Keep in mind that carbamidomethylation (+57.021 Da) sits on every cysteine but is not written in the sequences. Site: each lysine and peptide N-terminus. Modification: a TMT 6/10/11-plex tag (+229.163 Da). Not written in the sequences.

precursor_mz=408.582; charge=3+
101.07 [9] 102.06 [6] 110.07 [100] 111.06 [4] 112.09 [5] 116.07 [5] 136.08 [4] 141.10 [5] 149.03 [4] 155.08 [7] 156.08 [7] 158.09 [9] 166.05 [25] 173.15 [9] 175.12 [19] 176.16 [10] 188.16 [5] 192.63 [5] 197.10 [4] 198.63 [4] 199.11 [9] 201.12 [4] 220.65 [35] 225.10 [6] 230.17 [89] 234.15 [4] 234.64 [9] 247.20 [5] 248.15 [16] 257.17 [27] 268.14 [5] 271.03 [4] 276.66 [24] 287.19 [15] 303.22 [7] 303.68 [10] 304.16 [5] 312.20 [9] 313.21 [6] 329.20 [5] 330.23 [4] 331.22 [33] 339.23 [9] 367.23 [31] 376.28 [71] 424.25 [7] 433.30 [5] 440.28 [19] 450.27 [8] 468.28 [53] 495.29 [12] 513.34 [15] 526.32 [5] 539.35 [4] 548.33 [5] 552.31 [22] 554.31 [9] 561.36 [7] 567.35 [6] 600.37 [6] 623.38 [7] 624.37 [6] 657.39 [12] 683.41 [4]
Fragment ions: 110.07 -> Imm-H; 230.17 -> tag ion; 376.28 -> y1+; 468.28 -> b2+; 331.22 -> b1+; 257.17 -> y2++; 440.28 -> a2+; 513.34 -> y2+; 657.39 -> y4+; 303.68 -> b4-H2O++; 234.64 -> b2++; 450.27 -> b2-H2O+; 303.22 -> a1+; 600.37 -> y3+; 624.37 -> b4+; 225.10 -> internal-SH; 567.35 -> b3+; 329.20 -> y4++; 539.35 -> a3+; 197.10 -> internal-SH-CO
Top candidate: THVGSHK 99%
PTMs: only the fixed ones
Formula: C48[13C]8H92N14[15N]2O14
Theoretical neutral mass: 1222.7188 Da
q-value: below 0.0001
Residues whose order the peaks leave open: none

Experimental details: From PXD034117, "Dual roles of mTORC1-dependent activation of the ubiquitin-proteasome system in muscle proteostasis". Source organism: Mus musculus. Sample conditions: material: skeletal muscle. The proteins underwent trypsin digestion. MS/MS acquired on Q Exactive HF.